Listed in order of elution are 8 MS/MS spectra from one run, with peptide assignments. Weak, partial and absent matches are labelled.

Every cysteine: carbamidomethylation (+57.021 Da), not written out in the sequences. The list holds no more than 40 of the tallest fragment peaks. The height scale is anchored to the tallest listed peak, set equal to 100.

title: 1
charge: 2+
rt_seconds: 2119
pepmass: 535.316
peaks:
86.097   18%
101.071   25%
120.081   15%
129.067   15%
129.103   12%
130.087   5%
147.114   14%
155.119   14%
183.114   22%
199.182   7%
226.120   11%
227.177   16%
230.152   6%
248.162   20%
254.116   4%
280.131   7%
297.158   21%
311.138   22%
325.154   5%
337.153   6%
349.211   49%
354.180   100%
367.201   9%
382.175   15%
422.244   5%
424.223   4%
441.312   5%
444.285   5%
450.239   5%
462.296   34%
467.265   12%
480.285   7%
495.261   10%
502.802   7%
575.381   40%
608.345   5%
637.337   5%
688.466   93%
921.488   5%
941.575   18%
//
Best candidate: GAN(-nh3)GVIIITTK [likely]
Ion assignments:
86.097: imm L/I
101.071: a2
129.067: b2
129.103: y1-H2O
130.087: y1-NH3
147.114: y1
199.182: int. II-CO
227.177: int. II
230.152: y2-H2O
248.162: y2
254.116: int. N(-nh3)GV
325.154: int. AN(-nh3)GV
349.211: y3
354.180: a5
367.201: int. N(-nh3)GVI
382.175: b5
441.312: int. IIIT
444.285: y4-H2O
462.296: y4
467.265: a6
495.261: b6
575.381: y5
608.345: b7
688.466: y6
941.575: y9

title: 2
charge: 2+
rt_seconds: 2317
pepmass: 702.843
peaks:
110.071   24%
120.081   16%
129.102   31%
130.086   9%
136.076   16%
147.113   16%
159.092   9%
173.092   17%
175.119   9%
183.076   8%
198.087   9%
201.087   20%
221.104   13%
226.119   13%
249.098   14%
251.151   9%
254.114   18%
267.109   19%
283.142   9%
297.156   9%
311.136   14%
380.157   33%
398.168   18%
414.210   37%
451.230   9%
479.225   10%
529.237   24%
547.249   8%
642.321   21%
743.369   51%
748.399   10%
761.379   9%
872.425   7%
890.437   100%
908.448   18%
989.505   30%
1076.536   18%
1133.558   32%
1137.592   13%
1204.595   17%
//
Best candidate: no reliable match

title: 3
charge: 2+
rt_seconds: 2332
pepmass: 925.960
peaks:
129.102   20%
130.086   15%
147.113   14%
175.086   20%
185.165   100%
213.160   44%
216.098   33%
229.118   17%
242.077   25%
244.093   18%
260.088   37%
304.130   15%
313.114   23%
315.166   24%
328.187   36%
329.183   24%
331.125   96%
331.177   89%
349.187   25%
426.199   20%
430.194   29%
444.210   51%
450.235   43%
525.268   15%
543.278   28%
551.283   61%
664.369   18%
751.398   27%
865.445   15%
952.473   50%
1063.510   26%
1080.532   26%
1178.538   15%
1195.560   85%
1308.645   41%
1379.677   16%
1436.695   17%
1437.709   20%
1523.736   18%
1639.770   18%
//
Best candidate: VLDSGAIDQSNSLTTW(ox)K [very likely]
Molecular formula: C79H127N21O30
Backbone bonds with an ion: 15 of 16
Residues whose order the peaks leave open: V1-L2
Ion assignments:
129.102: y1-H2O
130.086: y1-NH3
147.113: y1
185.165: a2
213.160: b2
216.098: int. QS
229.118: int. LD
242.077: int. DSG-H2O
244.093: int. DQ
260.088: int. DSG
304.130: int. TW(ox)
313.114: int. DQS-H2O
315.166: int. NSL
328.187: b3
329.183: int. SGAI
331.125: int. DQS
331.177: y2-H2O
349.187: y2
444.210: int. IDQS
450.235: y3
525.268: b6-H2O
543.278: b6
551.283: y4
664.369: y5
751.398: y6
865.445: y7
952.473: y8
1063.510: y9-NH3
1080.532: y9
1178.538: y10-NH3
1195.560: y10
1308.645: y11
1379.677: y12
1436.695: y13
1437.709: y13 isotope
1523.736: y14

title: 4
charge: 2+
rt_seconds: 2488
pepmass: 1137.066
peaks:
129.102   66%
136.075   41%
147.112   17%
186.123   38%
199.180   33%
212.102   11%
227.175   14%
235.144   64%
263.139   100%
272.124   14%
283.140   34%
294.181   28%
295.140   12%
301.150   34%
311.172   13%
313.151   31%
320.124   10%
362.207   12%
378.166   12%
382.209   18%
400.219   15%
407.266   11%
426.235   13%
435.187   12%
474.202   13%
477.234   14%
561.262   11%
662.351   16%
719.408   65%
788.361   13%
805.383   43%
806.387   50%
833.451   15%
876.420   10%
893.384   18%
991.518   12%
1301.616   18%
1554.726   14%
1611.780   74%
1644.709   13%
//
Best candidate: VYVDGKPNVM(diox)FSANPSQIFK [very likely]
Molecular formula: C103H157N25O31S
Backbone bonds with an ion: 11 of 19
Residues whose order the peaks leave open: V1-Y2, G5-K6, P7-V9, M10-F11, S12-A13, P15-Q17
Ion assignments:
129.102: y1-H2O
136.075: imm Y
147.112: y1
186.123: int. GK
212.102: int. PN
235.144: a2
263.139: b2
272.124: int. VDG
283.140: int. ANP
294.181: y2
295.140: int. PSQ-H2O
301.150: int. DGK
311.172: int. PNV
313.151: int. PSQ
362.207: b3
378.166: int. YVD
400.219: int. VDGK
407.266: y3
426.235: int. PSQI
435.187: int. YVDG
474.202: int. PNVM(diox)
477.234: b4
662.351: b6
719.408: y6
806.387: y14++
833.451: y7
991.518: y9
1301.616: y11
1554.726: b14
1611.780: y14

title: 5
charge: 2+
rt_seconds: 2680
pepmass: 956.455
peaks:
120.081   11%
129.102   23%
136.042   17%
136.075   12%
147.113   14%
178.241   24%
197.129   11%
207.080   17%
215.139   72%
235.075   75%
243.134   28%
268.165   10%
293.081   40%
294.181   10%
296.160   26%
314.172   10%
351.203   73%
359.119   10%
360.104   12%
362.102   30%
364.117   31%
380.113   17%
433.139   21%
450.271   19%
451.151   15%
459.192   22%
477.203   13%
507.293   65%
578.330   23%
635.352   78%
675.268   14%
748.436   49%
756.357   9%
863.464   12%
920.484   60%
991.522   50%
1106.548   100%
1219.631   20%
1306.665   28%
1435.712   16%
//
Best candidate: EIAM(diox)ESIDAGDIGAGVGFK [very likely]
Molecular formula: C81H130N20O31S
Backbone bonds with an ion: 17 of 18
Residues whose order the peaks leave open: E1-I2
Ion assignments:
120.081: imm F
129.102: y1-H2O
147.113: y1
207.080: int. AM(diox)-CO
215.139: a2
235.075: int. AM(diox)
243.134: b2
293.081: int. M(diox)E
294.181: y2
296.160: b3-H2O
314.172: b3
351.203: y3
359.119: int. DAGD
362.102: int. M(diox)ES-H2O
364.117: int. AM(diox)E
380.113: int. M(diox)ES
450.271: y4
451.151: int. AM(diox)ES
459.192: b4-H2O
477.203: b4
507.293: y5
578.330: y6
635.352: y7
675.268: b6-H2O
748.436: y8
863.464: y9
920.484: y10
991.522: y11
1106.548: y12
1219.631: y13
1306.665: y14
1435.712: y15

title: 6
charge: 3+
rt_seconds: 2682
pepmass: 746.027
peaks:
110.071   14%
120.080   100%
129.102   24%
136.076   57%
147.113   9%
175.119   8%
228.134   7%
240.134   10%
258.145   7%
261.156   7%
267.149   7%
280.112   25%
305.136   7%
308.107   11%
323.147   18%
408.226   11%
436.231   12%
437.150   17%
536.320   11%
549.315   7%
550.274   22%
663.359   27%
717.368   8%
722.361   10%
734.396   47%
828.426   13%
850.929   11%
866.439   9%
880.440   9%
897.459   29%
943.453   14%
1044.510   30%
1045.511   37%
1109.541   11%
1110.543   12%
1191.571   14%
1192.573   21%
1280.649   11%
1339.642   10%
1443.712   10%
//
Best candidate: no confident match

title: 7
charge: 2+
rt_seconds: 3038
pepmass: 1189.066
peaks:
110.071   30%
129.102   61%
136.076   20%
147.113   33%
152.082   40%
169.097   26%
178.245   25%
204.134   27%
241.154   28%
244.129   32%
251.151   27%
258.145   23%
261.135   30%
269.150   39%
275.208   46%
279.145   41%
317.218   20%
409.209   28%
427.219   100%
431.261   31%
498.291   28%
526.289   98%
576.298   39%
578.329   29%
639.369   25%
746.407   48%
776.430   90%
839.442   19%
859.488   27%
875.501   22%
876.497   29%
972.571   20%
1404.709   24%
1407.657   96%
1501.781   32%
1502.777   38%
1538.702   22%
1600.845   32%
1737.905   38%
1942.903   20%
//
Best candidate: no confident match

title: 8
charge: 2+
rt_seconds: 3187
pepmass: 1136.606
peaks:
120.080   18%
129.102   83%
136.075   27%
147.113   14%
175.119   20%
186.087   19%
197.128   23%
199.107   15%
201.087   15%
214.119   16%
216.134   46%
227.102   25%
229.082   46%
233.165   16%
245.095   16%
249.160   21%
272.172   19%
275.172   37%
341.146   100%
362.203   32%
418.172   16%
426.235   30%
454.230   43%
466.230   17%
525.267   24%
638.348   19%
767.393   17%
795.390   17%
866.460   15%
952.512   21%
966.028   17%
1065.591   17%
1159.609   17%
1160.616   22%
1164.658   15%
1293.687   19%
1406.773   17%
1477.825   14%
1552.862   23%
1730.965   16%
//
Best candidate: (ac)-ADIPENIKEQLIVELYSKQ [toss-up]
Ion assignments:
136.075: imm Y
201.087: a2
229.082: b2
275.172: y2
341.146: int. PEN
362.203: y3
454.230: int. IPEN
525.267: y4
638.348: y5
767.393: y6
795.390: b7
866.460: y7
966.028: y16++
1477.825: y12

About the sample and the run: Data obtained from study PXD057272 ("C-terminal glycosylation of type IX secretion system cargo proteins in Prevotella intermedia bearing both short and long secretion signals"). Taxon: Prevotella intermedia ATCC 25611 = DSM 20706. The sample: strain: ATCC 25611; medium: brain-heart infusion and tryptic soy broth with hemin, vitamin K and cysteine; time: 24 h growth. Proteolysis was carried out with trypsin. The mass spectrometer was Orbitrap Fusion Lumos.